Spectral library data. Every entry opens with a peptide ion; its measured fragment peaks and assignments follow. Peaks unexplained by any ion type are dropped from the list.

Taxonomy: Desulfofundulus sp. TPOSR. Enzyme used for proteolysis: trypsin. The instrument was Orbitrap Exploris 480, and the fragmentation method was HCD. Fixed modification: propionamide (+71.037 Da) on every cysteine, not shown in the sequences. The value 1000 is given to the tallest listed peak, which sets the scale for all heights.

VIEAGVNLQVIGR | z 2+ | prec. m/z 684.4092
101.071 / 56 (Q immonium)
175.120 / 157 (y1+)
185.166 / 1000 (a2+)
213.161 / 524 (b2+)
228.137 / 50 (NL internal)
232.143 / 164 (y2+)
243.136 / 88 (IE internal)
258.111 / 60 (EAG internal)
314.173 / 66 (IEA internal)
342.206 / 149 (b3+)
345.227 / 152 (y3+)
444.295 / 163 (y4+)
470.266 / 69 (b5+)
572.355 / 162 (y5+)
799.483 / 516 (y7+)
898.551 / 162 (y8+)
938.550 / 59 (y9-NH3+)
955.571 / 549 (y9+)
1026.605 / 522 (y10+)
1138.629 / 143 (y11-NH3+)
1155.660 / 714 (y11+)
Posterior probability: 99%